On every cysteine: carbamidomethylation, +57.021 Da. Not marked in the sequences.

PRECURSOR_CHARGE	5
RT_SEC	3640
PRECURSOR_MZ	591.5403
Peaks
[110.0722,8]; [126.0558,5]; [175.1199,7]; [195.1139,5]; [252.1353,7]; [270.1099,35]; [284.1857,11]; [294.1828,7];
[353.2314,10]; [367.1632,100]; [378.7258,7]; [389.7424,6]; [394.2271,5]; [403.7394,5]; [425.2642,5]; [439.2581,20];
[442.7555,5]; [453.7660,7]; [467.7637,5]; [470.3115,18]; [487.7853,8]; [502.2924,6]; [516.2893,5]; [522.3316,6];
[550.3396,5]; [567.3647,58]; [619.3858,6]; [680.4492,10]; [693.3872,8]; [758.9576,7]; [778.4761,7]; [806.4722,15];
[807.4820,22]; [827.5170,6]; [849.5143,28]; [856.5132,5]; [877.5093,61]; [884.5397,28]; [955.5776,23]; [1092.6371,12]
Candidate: PVRPWGLAPPGDPPPTLLHAGFLPPVVR
Confidence: 99%
Modifications: none; Theoretical neutral mass: 2952.6490 Da; Backbone bonds with an ion: 15 of 27; Protein: Neuronal PAS domain-containing protein 1 (NPAS1, Q99742); Protein positions: 507-534; Protein's organism: Homo sapiens; Precursor neutral mass: 2952.665 Da; Order not shown by the fragments: P1-R3, P4-G6, P10-P13, P15-L18, P25-V27
Annotation: 367.16 = internal PPGD, 877.51 = b8, 567.36 = y5, 270.11 = internal PGD, 884.54 = y8, 849.51 = a8, 955.58 = y9, 807.48 = y15(2+), 439.26 = b8(2+), 470.31 = y4, 806.47 = b7, 1092.64 = y10, 284.19 = y5(2+), 353.23 = b3, 680.45 = y6, 110.07 = imm(H), 487.79 = b9(2+), 693.39 = b6, 252.14 = internal PPG, 175.12 = y1, 294.18 = internal PPV, 758.96 = y14(2+), 778.48 = a7, 522.33 = internal PPTLL, 619.39 = internal PPPTLL, 827.52 = y7, 403.74 = b7(2+), 550.34 = y5-NH3, 195.11 = internal PP

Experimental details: Sampled organism(s): Homo sapiens. Fragmentation = HCD.